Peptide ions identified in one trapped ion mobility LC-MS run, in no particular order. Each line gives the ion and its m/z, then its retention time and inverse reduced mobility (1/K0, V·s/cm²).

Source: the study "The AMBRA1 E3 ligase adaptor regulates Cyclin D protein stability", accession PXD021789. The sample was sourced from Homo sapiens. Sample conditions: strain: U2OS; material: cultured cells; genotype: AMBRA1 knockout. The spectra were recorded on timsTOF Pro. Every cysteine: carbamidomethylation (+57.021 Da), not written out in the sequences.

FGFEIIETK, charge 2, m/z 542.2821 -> 1/K0 0.868, RT 23.2 min
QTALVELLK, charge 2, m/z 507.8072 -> 1/K0 0.863, RT 22.2 min
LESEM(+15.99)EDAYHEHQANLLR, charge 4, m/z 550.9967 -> 1/K0 0.876, RT 12.3 min
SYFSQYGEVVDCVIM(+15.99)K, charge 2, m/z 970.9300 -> 1/K0 1.175, RT 27.0 min
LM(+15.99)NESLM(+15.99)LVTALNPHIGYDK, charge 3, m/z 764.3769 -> 1/K0 1.043, RT 25.9 min
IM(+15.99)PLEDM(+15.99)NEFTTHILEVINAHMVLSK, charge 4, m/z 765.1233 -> 1/K0 0.974, RT 36.8 min
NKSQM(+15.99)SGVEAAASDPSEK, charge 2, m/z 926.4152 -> 1/K0 1.105, RT 15.6 min
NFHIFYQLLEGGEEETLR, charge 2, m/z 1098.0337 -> 1/K0 1.224, RT 31.0 min
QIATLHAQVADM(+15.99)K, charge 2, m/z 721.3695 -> 1/K0 1.022, RT 10.0 min
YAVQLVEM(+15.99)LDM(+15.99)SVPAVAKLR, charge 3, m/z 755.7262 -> 1/K0 1.028, RT 33.3 min
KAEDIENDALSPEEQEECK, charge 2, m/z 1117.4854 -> 1/K0 1.199, RT 12.4 min
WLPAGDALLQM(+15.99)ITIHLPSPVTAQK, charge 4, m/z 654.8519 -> 1/K0 0.906, RT 36.7 min
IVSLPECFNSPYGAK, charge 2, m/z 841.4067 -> 1/K0 1.075, RT 22.0 min
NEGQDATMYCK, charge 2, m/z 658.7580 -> 1/K0 0.937, RT 5.5 min
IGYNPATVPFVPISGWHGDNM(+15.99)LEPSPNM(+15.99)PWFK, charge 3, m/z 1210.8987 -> 1/K0 1.150, RT 33.5 min
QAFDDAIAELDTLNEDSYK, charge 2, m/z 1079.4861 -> 1/K0 1.208, RT 28.7 min
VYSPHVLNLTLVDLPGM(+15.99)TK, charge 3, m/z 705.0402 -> 1/K0 0.896, RT 27.4 min
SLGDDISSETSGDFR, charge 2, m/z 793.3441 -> 1/K0 1.028, RT 17.2 min
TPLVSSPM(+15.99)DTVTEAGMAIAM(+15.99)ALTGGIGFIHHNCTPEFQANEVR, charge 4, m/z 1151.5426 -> 1/K0 1.203, RT 41.7 min
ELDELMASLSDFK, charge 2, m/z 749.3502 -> 1/K0 1.041, RT 30.5 min
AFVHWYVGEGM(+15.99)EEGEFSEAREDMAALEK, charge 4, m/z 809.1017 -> 1/K0 1.033, RT 26.1 min
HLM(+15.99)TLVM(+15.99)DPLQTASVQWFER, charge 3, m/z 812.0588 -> 1/K0 0.965, RT 28.9 min
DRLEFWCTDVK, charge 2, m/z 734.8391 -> 1/K0 1.028, RT 20.5 min
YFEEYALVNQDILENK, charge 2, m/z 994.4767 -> 1/K0 1.180, RT 26.4 min
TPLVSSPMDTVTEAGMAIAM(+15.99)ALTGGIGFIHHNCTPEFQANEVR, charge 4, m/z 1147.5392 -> 1/K0 1.199, RT 45.6 min
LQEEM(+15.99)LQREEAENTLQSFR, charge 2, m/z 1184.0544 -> 1/K0 1.256, RT 19.0 min
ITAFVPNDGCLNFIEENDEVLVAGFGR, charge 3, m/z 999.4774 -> 1/K0 1.089, RT 36.4 min
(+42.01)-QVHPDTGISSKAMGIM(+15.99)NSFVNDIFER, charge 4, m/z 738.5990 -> 1/K0 0.867, RT 35.5 min
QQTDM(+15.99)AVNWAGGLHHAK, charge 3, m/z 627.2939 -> 1/K0 0.914, RT 12.1 min
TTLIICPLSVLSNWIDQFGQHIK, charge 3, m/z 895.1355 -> 1/K0 1.078, RT 46.9 min
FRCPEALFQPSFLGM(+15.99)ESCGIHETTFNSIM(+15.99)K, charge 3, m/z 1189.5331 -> 1/K0 1.146, RT 27.2 min
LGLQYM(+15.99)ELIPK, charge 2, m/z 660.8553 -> 1/K0 0.992, RT 24.0 min
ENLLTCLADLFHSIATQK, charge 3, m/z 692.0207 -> 1/K0 0.927, RT 44.3 min
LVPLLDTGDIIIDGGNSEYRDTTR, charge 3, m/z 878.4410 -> 1/K0 0.988, RT 28.5 min
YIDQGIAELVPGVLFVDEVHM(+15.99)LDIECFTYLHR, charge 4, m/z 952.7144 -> 1/K0 1.128, RT 42.3 min
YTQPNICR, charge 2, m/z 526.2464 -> 1/K0 0.857, RT 8.3 min
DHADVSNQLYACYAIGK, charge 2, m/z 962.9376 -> 1/K0 1.138, RT 18.7 min
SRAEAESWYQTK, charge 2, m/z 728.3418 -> 1/K0 0.999, RT 9.1 min
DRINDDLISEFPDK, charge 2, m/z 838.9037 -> 1/K0 1.066, RT 20.7 min
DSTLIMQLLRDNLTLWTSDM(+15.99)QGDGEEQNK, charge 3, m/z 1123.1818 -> 1/K0 1.076, RT 40.7 min
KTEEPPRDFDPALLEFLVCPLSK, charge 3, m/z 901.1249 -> 1/K0 1.000, RT 34.6 min
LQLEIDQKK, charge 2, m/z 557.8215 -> 1/K0 0.920, RT 11.5 min
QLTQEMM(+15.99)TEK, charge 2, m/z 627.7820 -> 1/K0 0.927, RT 7.3 min
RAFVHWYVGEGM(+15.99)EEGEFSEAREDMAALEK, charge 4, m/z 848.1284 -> 1/K0 1.075, RT 24.0 min
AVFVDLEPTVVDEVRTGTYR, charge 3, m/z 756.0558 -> 1/K0 1.020, RT 26.9 min